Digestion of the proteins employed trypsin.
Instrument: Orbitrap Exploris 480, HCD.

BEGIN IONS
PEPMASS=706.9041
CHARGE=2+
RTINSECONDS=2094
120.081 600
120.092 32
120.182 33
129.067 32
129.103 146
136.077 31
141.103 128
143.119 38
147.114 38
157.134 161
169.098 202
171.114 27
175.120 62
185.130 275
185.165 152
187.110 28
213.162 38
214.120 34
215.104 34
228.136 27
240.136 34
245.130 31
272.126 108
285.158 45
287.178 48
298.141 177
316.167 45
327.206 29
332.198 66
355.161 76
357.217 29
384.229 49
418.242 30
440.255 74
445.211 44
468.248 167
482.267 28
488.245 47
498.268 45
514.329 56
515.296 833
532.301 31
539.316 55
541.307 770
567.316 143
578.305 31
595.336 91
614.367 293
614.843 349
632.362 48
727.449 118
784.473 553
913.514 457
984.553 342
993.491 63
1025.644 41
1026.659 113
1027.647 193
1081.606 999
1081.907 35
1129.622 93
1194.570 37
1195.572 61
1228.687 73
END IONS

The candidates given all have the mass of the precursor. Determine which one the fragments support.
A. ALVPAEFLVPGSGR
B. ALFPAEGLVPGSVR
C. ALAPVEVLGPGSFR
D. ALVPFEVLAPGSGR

The answer is ALFPAEGLVPGSVR, option B. Matches among the b and y ions: 5 for A, 14 for B, 4 for C and 5 for D.

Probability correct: 0.99
Peak identities:
120.081 → immonium F
141.103 → internal PA-CO
143.119 → internal GL-CO
157.134 → a2
169.098 → internal PA
171.114 → internal GL
175.120 → y1
185.130 → b2
185.165 → internal LV-CO
187.110 → internal SV
213.162 → internal LV
245.130 → internal FP
298.141 → internal PAE
316.167 → internal FPA
332.198 → b3
355.161 → internal PAEG
384.229 → y8-NH3²⁺
418.242 → y4
445.211 → internal FPAE
468.248 → internal PAEGL
498.268 → y5-NH3
515.296 → y5
532.301 → y11-H2O²⁺
541.307 → y11²⁺
567.316 → internal PAEGLV
614.367 → y6
614.843 → y12²⁺
727.449 → y7
784.473 → y8
913.514 → y9
984.553 → y10
1081.606 → y11
1228.687 → y12
Probably co-isolated: QVRPNPWDIVAEKYPEGTILEGSVK (4+), giving y1 147.114, b2 228.136, b5 595.336, y6 632.362, b8 993.491, y11 1129.622